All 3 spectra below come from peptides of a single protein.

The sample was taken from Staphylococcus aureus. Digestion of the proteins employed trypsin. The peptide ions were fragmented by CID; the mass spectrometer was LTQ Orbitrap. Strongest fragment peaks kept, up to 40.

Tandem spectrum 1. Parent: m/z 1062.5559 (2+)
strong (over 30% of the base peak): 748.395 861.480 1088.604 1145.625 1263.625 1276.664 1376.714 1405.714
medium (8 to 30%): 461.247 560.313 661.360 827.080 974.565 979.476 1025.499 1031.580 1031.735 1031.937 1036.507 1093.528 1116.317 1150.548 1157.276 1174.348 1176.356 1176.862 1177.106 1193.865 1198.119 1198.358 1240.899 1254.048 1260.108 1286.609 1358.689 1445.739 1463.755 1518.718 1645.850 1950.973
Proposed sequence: SYLEILEMGGGILSTVNATR
Match confidence: 99%
Assignments:
| m/z | ion |
|---|---|
| 748.395 | y7 |
| 1145.625 | y12 |
| 1376.714 | b13 |
| 1263.625 | b12 |
| 861.480 | y8 |
| 1088.604 | y11 |
| 1405.714 | y14 |
| 1276.664 | y13 |
| 1645.850 | b16-18 |
| 979.476 | b8 |
| 1031.580 | y10 |
| 661.360 | y6 |
| 1036.507 | b9 |
| 1093.528 | b10 |
| 1150.548 | b11 |
| 974.565 | y9 |
| 1445.739 | b14-18 |
| 1358.689 | b13-18 |
| 461.247 | y4 |
| 1463.755 | b14 |
| 560.313 | y5 |

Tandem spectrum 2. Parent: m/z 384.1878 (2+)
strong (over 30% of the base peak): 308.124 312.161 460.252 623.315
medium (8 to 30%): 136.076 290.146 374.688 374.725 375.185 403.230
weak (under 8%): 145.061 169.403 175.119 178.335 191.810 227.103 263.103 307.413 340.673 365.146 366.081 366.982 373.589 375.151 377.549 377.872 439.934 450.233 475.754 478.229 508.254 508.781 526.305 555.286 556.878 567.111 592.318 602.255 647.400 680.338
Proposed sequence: SGYGLDR
Match confidence: 99%
Assignments:
| m/z | ion |
|---|---|
| 460.252 | y4 |
| 312.161 | y5(2+) |
| 623.315 | y5 |
| 308.124 | b3 |
| 375.185 | precursor-18(2+) |
| 136.076 | imm(Y) |
| 403.230 | y3 |
| 290.146 | y2 |
| 365.146 | b4 |
| 145.061 | b2 |
| 680.338 | y6 |
| 340.673 | y6(2+) |
| 478.229 | b5 |
| 175.119 | y1 |
| 450.233 | a5 |

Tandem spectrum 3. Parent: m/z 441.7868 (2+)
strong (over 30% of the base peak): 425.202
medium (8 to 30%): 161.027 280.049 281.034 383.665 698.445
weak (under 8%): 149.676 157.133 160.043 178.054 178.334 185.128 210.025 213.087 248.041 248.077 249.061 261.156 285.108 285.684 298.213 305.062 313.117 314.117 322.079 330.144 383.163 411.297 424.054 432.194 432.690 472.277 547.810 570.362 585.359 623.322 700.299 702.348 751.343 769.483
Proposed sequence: IALLPEVK
Match confidence: 98%
Assignments:
| m/z | ion |
|---|---|
| 698.445 | y6 |
| 472.277 | y4 |
| 585.359 | y5 |
| 185.128 | b2 |
| 411.297 | b4 |
| 769.483 | y7 |
| 298.213 | b3 |
| 157.133 | a2 |

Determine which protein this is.
Imidazolonepropionase (hutI, P64417).

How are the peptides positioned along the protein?
SYLEILEMGGGILSTVNATR (97-116), SGYGLDR (146-152), IALLPEVK (198-205).

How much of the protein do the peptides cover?
They cover 35 of 412 residues (8%).